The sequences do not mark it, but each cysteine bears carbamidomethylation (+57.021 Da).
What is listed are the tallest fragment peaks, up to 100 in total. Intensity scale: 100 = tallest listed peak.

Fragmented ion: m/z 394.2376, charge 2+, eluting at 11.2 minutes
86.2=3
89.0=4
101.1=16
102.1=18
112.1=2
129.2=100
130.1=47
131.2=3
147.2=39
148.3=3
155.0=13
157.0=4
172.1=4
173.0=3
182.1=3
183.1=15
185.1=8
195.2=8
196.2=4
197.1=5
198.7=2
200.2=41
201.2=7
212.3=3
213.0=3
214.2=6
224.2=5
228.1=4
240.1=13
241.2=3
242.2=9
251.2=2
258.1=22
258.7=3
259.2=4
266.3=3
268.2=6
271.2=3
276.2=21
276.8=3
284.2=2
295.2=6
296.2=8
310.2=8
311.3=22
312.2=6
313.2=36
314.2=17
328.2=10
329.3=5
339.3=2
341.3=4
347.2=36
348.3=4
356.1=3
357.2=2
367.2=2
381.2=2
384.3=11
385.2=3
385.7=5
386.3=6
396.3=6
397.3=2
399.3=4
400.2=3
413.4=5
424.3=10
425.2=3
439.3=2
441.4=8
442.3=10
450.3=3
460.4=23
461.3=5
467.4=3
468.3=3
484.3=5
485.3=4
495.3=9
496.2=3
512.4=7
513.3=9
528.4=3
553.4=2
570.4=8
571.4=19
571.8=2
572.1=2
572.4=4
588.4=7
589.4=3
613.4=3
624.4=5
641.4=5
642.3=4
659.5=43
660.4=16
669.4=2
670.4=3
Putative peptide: KAQLAEK, almost certain
Modifications: none
Chemical formula: C34H62N10O11
Calculated mass: 786.4600 Da
Error: +0.9 ppm
Cleavages seen: 6 of 6
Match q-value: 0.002
Measured neutral mass: 786.461 Da
Residues the ladder does not order: none
Matched peaks:
129.2	y1-H2O+
659.5	y6+
200.2	b2+
147.2	y1+
347.2	y3+
460.4	y4+
311.3	b3-NH3+
258.1	y2-H2O+
276.2	y2+
571.4	y5-NH3+
101.1	a1+
660.4	y6+ 13C
183.1	b2-NH3+
328.2	b3+
424.3	b4-NH3+
442.3	y4-H2O+
495.3	b5-NH3+
570.4	y5-H2O+
441.4	b4+
310.2	b3-H2O+
512.4	b5+
588.4	y5+
461.3	y4+ 13C
624.4	b6-NH3+
172.1	a2+
182.1	b2-H2O+
425.2	b4-NH3+ 13C
589.4	y5+ 13C
496.2	b5-NH3+ 13C
86.2	imm L/I

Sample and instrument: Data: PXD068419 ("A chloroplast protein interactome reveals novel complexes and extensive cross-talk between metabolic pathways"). Species: Chlamydomonas reinhardtii. Affinity purification-mass spectrometry of Venus-3xFLAG-tagged chloroplast proteins in Chlamydomonas reinhardtii was used to map chloroplast protein-protein interactions. Each tagged bait line was purified twice from independently grown cultures, and co-purifying proteins were identified by LC-MS/MS. Experimental condition: material: cells; genotype: expressing Venus-3xFLAG-tagged chloroplast protein; treatment: anti-FLAG affinity purification; medium: TP medium, air bubbling, 150 umol photons m-2 s-1 light; extract: FLAG pull-down eluate, in-gel tryptic digest. For digestion, trypsin was used. Instrument for these spectra: Orbitrap Fusion Lumos. Expect fragment mass errors of up to 0.5 m/z.